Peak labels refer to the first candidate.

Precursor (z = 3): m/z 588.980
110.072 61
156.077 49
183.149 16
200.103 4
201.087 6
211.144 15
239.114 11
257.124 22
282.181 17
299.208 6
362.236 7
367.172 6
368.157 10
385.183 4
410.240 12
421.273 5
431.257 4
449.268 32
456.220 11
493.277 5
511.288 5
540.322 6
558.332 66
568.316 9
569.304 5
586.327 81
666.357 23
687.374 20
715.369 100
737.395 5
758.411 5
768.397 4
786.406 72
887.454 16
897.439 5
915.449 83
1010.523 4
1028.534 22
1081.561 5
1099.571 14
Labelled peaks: 156.077 (y1), 257.124 (y2), 385.183 (y3), 456.220 (y4), 569.304 (y5), 666.357 (y6), 737.395 (y7), 362.236 (b1), 449.268 (b2), 586.327 (b3), 715.369 (b4), 786.406 (b5), 915.449 (b6), 1028.534 (b7), 1099.571 (b8), 239.114 (y2-H2O), 367.172 (y3-H2O), 368.157 (y3-NH3), 431.257 (b2-H2O), 568.316 (b3-H2O), 768.397 (b5-H2O), 897.439 (b6-H2O), 1010.523 (b7-H2O), 1081.561 (b8-H2O), 421.273 (a2), 558.332 (a3), 687.374 (a4), 758.411 (a5), 887.454 (a6), 183.149 (int(PL-CO)), 200.103 (int(AQ)), 201.087 (int(EA)), 211.144 (int(PL)), 282.181 (int(LAP)), 410.240 (int(PLAQ)), 511.288 (int(PLAQT)), 110.072 (Imm-H)
Best candidate: (tmtpro)-GSHEAELAPLAQTH (secure)
Chemical formula: C70[13C]7H122N20[15N]2O25
Calculated mass: 1763.9127 Da
Share of listed intensity explained: 98%
Backbone bonds with an ion: 13 of 13
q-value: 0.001
Taxon: Python bivittatus
Measured neutral mass: 1763.918 Da

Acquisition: Sample origin: Python bivittatus. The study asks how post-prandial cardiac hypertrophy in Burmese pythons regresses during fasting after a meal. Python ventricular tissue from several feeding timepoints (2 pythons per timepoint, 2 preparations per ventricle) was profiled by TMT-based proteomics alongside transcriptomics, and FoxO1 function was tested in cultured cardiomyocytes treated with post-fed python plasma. Conditions of this sample: material: heart ventricle tissue; mixed: pooled feeding timepoints (TMT multiplex). The peptides come from proteins digested with trypsin. MS/MS acquired on Q Exactive HF-X. Charge deconvolution was applied to those fragments whose charge was readable.